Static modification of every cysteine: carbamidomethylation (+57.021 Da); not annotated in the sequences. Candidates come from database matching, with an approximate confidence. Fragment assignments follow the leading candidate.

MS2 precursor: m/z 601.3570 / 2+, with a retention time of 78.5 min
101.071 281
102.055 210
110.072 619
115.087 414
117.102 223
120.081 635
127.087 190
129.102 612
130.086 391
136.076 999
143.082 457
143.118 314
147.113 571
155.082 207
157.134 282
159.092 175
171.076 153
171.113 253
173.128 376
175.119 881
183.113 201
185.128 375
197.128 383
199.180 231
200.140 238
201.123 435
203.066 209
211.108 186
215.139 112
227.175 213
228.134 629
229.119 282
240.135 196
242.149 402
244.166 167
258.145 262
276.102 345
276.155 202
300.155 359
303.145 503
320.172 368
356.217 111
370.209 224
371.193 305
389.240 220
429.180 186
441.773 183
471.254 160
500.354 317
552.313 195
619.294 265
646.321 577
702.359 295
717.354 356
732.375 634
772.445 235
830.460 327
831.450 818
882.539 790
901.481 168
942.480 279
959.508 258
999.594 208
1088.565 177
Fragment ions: 175.119 y1 +R, 500.354 y4 +LVL, 882.539 y8, 441.773 y8^2, 320.172 b2 +YR, 702.359 b6, 303.145 b2-17, 136.076 immonium Y
Interpretation: YRPGLDLVLR
Reliability: 0.90
Close rivals: none
Modifications: none; Theoretical neutral mass: 1200.6979 Da; Share of listed intensity explained: 20%; Cleavages seen: 3 of 9; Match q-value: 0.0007; Protein match: ATP-binding cassette sub-family C member 3 (ABCC3, O15438); Protein positions: 1298-1307; Organism: Homo sapiens; Neutral mass: 1200.699 Da

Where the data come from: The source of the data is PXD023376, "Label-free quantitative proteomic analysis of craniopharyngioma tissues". Origin (species): Homo sapiens. Recorded for this sample: material: tumor tissue; clinical group: papillary craniopharyngioma. The proteins had been digested by trypsin. Mass spectrometer: Q Exactive Plus. Fragmentation method: HCD.